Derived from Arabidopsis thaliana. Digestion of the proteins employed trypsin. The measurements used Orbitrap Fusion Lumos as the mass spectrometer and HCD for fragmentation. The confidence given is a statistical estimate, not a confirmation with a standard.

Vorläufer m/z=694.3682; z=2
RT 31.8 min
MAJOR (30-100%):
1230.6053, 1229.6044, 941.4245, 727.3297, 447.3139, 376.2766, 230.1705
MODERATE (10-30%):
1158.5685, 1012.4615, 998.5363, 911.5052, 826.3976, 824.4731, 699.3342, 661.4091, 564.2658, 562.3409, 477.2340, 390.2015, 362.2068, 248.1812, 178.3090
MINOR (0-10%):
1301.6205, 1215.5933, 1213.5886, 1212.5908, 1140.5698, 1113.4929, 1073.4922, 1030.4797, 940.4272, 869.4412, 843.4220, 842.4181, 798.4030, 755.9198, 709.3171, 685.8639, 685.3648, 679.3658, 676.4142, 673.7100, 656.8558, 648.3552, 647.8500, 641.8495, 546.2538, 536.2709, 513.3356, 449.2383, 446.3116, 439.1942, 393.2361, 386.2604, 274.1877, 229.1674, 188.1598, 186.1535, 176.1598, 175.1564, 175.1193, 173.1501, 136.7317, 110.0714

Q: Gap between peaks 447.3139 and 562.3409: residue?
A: The separation is 115.0270, consistent with asparagine (N) with deamidation at residue mass 115.0269.

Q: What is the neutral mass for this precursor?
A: M = (m/z − 1.00728) × 2 = 1386.722 Da.

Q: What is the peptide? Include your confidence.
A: [+229.1629]-C[+57.0215]SSYVN[+0.9840]AK[+229.1629] (0.99)

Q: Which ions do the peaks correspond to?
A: 230.1705 -> intact tag | 362.2068 -> a(1) | 376.2766 -> y(1) | 390.2015 -> b(1) | 447.3139 -> y(2) | 449.2383 -> a(2) | 477.2340 -> b(2) | 536.2709 -> a(3) | 546.2538 -> b(3)-H2O | 562.3409 -> y(3) | 564.2658 -> b(3) | 661.4091 -> y(4) | 685.3648 -> parent-H2O^2 | 685.8639 -> parent-H2O^2+i | 699.3342 -> a(4) | 709.3171 -> b(4)-H2O | 727.3297 -> b(4) | 798.4030 -> a(5) | 824.4731 -> y(5) | 826.3976 -> b(5) | 911.5052 -> y(6) | 941.4245 -> b(6) | 998.5363 -> y(7) | 1012.4615 -> b(7)